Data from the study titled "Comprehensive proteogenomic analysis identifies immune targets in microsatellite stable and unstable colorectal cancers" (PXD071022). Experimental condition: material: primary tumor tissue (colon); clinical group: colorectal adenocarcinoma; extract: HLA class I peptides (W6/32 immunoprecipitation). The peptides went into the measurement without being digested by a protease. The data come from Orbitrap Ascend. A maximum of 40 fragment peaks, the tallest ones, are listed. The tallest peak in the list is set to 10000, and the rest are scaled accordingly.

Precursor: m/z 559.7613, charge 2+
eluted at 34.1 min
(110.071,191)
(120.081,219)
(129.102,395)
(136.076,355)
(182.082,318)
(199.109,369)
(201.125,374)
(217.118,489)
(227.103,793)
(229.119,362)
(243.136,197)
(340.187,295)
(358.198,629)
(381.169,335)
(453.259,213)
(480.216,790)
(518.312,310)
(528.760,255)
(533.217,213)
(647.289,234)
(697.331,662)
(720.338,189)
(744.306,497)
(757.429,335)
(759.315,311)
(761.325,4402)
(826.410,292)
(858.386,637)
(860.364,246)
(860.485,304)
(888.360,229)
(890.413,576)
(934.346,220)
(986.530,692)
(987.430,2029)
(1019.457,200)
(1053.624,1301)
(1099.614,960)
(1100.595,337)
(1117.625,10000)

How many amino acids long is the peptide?
Residues: 9.

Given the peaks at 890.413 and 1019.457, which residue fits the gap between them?
The match is glutamate (E): gap 129.044, residue mass 129.043.

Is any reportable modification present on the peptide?
Yes. Modification list: oxidation on M3.

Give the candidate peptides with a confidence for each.
- VEM(ox)RDNPEL	very high

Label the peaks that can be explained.
y3 = 358.198 | y7 = 890.413 | y8 = 1019.457 | b2 = 229.119 | b5 = 647.289 | b6 = 761.325 | b6²⁺ = 381.169 | b7 = 858.386 | b8 = 987.430 | y2-H2O = 243.136 | y3-H2O = 340.187 | y7-CH4SO = 826.410 | b6-CH4SO = 697.331 | b6-NH3 = 744.306 | a2 = 201.125 | M(ox)RDN internal = 533.217